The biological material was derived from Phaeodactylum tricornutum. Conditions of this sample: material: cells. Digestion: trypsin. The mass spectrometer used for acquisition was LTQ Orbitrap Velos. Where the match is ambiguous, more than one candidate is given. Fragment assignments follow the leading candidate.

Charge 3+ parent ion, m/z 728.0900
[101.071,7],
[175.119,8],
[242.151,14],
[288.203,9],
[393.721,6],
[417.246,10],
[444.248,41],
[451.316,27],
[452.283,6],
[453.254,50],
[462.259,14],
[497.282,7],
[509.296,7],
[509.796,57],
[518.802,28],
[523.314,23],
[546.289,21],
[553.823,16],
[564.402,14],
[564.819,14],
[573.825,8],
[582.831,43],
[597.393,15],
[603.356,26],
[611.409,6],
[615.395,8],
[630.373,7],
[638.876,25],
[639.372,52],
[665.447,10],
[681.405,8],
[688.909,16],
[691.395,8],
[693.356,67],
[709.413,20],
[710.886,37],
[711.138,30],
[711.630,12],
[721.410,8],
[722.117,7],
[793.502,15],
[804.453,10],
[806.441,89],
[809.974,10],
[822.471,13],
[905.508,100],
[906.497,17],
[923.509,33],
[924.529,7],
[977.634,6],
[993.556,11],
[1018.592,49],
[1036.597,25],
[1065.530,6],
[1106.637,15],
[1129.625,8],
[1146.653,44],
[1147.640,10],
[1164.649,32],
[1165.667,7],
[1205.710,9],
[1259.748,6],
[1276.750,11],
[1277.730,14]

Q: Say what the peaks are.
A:
y1: 175.12
y2: 288.20
y3: 417.25
y4: 546.29
y5: 693.36
y6: 806.44
y7: 905.51
y7++: 453.25
y8: 1018.59
y8++: 509.80
y9: 1146.65
y9++: 573.83
y10: 1259.75
y10++: 630.37
b1: 452.28
b2: 523.31
b4: 721.41
b5: 822.47
b6: 923.51
b7: 1036.60
b8: 1164.65
b9: 1277.73
y7-H2O++: 444.25
y9-NH3: 1129.63
y9-H2O++: 564.82
b5-H2O: 804.45
b8-NH3: 1147.64
internal-LQ: 242.15
Imm-Q: 101.07

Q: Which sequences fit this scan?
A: [+304.2054]-FAPTTTLQLVIFEQ[+0.9840]LR - 99%